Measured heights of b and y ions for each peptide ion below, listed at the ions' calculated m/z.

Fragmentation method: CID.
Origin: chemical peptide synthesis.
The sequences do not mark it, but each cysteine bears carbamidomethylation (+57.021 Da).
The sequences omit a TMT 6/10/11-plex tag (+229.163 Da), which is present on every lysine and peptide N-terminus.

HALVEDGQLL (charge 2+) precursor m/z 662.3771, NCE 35
245.186 30 y2
367.229 20 b1
390.234 20 b5++
430.266 30 y4
438.266 20 b2
447.748 70 b6++
476.258 40 b7++
540.288 999 b8++
545.293 20 y5
551.350 60 b3
596.830 839 b9++
650.419 120 b4
674.336 20 y6
773.404 20 y7
779.461 100 b5
894.488 90 b6
951.510 30 b7
1079.568 100 b8

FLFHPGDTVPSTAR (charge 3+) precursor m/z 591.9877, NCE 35
366.206 20 y7++
377.239 10 b1
436.255 20 b5++
569.286 20 y11++
622.337 143 b9++
630.357 143 y6
637.391 398 b3
731.405 204 y7
774.450 999 b4
800.422 20 b13++
846.432 92 y8
903.453 112 y9
1000.506 184 y10

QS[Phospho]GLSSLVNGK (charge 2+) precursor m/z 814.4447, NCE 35
358.229 100 b1
376.276 260 y1
433.297 180 y2
525.227 110 b2
547.340 220 y3
582.249 20 b3
635.834 30 y10++
646.409 180 y4
695.333 220 b4
759.493 160 y5
782.365 999 b5
846.525 180 y6
933.557 290 y7
982.481 20 b7
1046.641 70 y8
1081.549 100 b8
1103.662 589 y9
1195.592 80 b9
1252.614 120 b10
1270.661 50 y10

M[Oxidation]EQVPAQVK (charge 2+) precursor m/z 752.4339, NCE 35
376.276 270 y1
377.206 70 b1
475.344 100 y2
499.813 20 y7++
506.248 90 b2
564.335 10 y8++
603.403 80 y3
634.307 160 b3
674.440 80 y4
733.375 470 b4
771.493 999 y5
830.428 20 b5
870.561 140 y6
901.465 30 b6
998.620 120 y7
1029.524 50 b7
1127.662 90 y8
1128.592 150 b8

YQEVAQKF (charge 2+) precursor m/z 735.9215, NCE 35
393.234 260 b1
411.258 20 y5++
475.779 20 y6++
521.292 170 b2
523.344 230 y2
539.808 20 y7++
650.335 420 b3
651.403 490 y3
653.382 999 b7++
722.440 310 y4
749.403 170 b4
820.440 140 b5
821.508 410 y5
948.499 100 b6
950.551 180 y6
1078.609 120 y7

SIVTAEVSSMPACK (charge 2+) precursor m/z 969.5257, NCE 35
317.202 70 b1
376.276 80 y1
430.286 170 b2
529.355 230 b3
536.306 110 y2
607.344 30 y3
630.402 180 b4
701.440 170 b5
704.396 999 y4
705.352 170 y11++
830.482 470 b6
835.437 200 y5
922.469 220 y6
929.551 420 b7
1009.501 519 y7
1016.583 210 b8
1103.615 100 b9
1108.569 280 y8
1234.655 100 b10
1237.612 230 y9
1308.649 170 y10
1402.745 20 b12
1409.697 270 y11
1508.765 140 y12
1562.776 40 b13
1621.849 40 y13

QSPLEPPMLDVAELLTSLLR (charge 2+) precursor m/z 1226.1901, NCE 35
358.229 60 b1
445.261 140 b2
488.319 20 y4
542.314 20 b3
589.367 30 y5
655.398 130 b4
702.451 20 y6
737.421 10 y13++
784.440 719 b5
785.947 20 y14++
815.535 80 y7
834.474 110 y15++
881.493 40 b6
944.578 40 y8
955.537 50 y17++
978.546 40 b7
1004.063 20 y18++
1015.615 50 y9
1047.579 20 y19++
1109.586 20 b8
1114.683 250 y10
1229.710 10 y11
1337.697 100 b10
1342.794 40 y12
1436.766 40 b11
1473.834 20 y13
1507.803 20 b12
1570.887 60 y14
1636.845 20 b13
1667.940 999 y15
1749.929 20 b14
1796.983 40 y16
1863.014 10 b15
1910.067 20 y17

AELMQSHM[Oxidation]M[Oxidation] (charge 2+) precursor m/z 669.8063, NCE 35
301.207 71 b1
313.089 214 y2
430.250 131 b2
450.148 119 y3
455.185 59 y7++
513.766 619 b7++
519.706 36 y8++
537.180 166 y4
543.334 262 b3
587.283 999 b8++
674.374 48 b4
796.279 83 y6
802.433 309 b5
889.465 262 b6
909.363 71 y7
1026.524 392 b7
1038.405 24 y8
1173.559 24 b8